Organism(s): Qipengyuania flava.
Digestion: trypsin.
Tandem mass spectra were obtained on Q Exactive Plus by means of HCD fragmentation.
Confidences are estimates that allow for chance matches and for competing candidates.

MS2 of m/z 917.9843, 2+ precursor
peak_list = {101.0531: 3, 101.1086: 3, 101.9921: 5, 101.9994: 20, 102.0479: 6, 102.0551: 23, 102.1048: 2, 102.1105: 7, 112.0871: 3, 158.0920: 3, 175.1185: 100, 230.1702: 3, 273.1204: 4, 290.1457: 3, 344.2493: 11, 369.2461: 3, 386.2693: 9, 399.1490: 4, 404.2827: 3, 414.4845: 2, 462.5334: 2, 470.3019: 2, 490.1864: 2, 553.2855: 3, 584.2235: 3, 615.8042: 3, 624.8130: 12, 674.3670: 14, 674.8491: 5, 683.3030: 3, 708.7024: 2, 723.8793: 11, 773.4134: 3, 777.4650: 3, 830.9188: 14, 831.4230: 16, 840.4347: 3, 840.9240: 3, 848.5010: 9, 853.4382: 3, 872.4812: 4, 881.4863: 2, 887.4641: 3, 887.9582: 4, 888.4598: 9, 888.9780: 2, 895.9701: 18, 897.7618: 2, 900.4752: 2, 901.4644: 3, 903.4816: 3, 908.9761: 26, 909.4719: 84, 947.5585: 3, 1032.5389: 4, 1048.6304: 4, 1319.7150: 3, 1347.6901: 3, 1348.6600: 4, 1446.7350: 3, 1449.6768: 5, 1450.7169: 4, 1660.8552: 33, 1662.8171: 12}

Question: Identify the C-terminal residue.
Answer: Arginine, symbol R.

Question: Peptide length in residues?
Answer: Length: 15 residues.

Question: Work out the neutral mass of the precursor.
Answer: The neutral mass is 1833.954 Da, from (m/z − 1.00728) × 2.

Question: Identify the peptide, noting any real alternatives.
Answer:
* [TMT6plex]-RTGVC[Carbamidomethyl]GATESVVVDR, confident

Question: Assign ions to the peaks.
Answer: E immonium (102.06) | R-17 immonium (112.09) | y1-17 (158.09) | y1 (175.12) | cleaved tag (230.17) | y2-17 (273.12) | y2 (290.15) | b1 (386.27) | b10-18^2 (615.80) | b10^2 (624.81) | b12^2 (723.88) | b13^2 (773.41) | b14^2 (830.92) | b14^2 13C (831.42) | prec-18^2 (908.98) | prec-17^2 (909.47) | b8 (1032.54) | b11 (1347.69) | y13 (1348.66) | b12 (1446.74) | y14 (1449.68) | b14 (1660.86)

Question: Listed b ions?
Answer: b1, b8, b10, b11, b12, b13 and b14.

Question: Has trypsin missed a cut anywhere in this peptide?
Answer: It contains 1, located after R1.

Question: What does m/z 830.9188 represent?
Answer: At m/z 830.9188 the ion is b14^2, which denotes the first 14 residues (RTGVCGATESVVVD), charge 2+.